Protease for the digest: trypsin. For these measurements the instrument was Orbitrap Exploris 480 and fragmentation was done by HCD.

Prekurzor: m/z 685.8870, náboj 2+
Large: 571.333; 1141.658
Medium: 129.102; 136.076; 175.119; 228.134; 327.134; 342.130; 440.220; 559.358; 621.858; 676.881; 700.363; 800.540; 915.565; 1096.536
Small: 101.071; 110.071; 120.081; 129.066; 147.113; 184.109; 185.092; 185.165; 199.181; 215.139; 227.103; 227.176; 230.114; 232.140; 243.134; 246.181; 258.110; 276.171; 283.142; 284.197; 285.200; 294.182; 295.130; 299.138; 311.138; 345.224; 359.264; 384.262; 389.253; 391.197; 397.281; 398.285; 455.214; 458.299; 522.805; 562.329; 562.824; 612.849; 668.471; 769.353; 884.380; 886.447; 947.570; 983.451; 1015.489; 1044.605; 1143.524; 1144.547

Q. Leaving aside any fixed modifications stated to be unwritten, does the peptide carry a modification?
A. No, nothing to report.

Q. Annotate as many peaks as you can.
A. {"y1": 175.119, "y2": 232.140, "y3": 345.224, "y5": 559.358, "y7": 800.540, "y8": 915.565, "y9": 1044.605, "y9^2+": 522.805, "y10": 1141.658, "y10^2+": 571.333, "y11^2+": 621.858, "b2": 129.066, "b3": 230.114, "y10-H2O^2+": 562.329, "y10-NH3^2+": 562.824, "y11-H2O^2+": 612.849, "a2": 101.071, "parent-H2O^2+": 676.881, "int LL-CO": 199.181, "int TL": 215.139, "int PE": 227.103, "int LL": 227.176, "int LLG": 284.197, "int PED": 342.130, "int PEDL": 455.214}

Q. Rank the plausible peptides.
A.
- GATPEDLKTLLGR (0.99)

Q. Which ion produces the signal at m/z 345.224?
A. The peak at m/z 345.224 is the ion y3, which here means the last 3 residues (LGR), charge 1+.

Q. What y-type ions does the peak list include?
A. y1, y2, y3, y5, y7, y8, y9, y10 and y11.

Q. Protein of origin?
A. 2-nitropropane dioxygenase NPD (Celly_0217, F0RGM7, Cellulophaga lytica), residues 248 to 260.

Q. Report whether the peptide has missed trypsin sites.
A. 1, C-terminal to K8.